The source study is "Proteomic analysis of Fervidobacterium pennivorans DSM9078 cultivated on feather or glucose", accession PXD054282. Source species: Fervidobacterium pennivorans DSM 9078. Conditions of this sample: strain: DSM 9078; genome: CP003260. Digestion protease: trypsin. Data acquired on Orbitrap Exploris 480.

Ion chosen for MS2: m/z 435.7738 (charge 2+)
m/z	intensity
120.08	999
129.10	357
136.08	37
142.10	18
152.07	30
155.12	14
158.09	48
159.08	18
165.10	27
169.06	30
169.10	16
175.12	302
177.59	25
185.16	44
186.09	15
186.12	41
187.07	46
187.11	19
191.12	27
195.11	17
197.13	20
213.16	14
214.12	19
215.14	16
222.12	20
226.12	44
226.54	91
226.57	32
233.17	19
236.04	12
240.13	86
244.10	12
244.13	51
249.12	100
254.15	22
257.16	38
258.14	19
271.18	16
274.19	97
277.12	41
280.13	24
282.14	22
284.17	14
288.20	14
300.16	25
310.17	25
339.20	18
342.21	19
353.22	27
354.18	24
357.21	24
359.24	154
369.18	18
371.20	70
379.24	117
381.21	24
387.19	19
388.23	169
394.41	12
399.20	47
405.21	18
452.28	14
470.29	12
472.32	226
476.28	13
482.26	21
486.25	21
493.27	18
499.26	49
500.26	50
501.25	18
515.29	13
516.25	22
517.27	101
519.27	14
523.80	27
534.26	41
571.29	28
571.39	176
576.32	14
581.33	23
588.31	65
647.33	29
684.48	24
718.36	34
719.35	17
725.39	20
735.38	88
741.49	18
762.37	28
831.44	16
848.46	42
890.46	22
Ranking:
1) EGIVIAIR - almost certain, 99%
Elemental formula: C39H71N11O11
Calculated mass: 869.5335 Da
Mass error: -0.5 ppm
Bonds covered: 7 of 7
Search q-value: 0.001
Precursor neutral mass: 869.533 Da
Peptide ends: one end was not made by the enzyme
Stretches of unproven order: none
Peak assignments: 175.12 = y1; 472.32 = y4; 571.39 = y5; 359.24 = y3; 158.09 = y1-NH3; 187.07 = b2; 169.06 = b2-H2O; 300.16 = b3; 381.21 = b4-H2O; 684.48 = y6; 282.14 = b3-H2O; 342.21 = y3-NH3; 159.08 = a2; 741.49 = y7; 271.18 = y2-NH3; 288.20 = y2